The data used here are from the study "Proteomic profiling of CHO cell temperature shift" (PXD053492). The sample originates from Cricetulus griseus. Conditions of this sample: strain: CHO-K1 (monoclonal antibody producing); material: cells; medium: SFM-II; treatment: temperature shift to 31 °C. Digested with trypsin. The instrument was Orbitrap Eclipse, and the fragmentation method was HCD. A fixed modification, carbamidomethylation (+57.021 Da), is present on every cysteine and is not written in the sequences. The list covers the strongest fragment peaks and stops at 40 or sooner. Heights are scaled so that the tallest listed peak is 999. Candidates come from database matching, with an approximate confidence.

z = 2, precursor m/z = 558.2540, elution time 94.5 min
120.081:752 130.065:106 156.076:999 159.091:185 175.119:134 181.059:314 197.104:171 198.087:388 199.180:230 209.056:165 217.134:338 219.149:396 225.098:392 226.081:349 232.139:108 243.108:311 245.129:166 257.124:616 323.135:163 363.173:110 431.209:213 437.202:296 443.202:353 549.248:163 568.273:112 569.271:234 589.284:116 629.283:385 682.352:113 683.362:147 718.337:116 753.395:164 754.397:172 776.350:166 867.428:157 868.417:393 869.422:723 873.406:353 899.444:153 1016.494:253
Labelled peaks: 156.08 [y1 +H] | 257.12 [y2 +T] | 443.20 [y3 +W] | 629.28 [y4 +W] | 776.35 [y5 +F] | 873.41 [y6 +P] | 437.20 [y6^2] | 243.11 [b2 +QN] | 225.10 [b2-H2O] | 226.08 [b2-NH3] | 323.14 [b3-NH3] | 549.25 [prec-H2O^2] | 217.13 [PF-CO internal] | 245.13 [PF internal] | 431.21 [PFW internal] | 718.34 [PFWWT internal] | 120.08 [imm F] | 159.09 [imm W]
Candidate peptides:
- QNPFWWTH - very strong, 99%
Modified residues: none; Explained intensity: 57%; Species: Cricetulus griseus; Cleavage: one end was not made by the enzyme; Residues whose order the peaks leave open: Q1-N2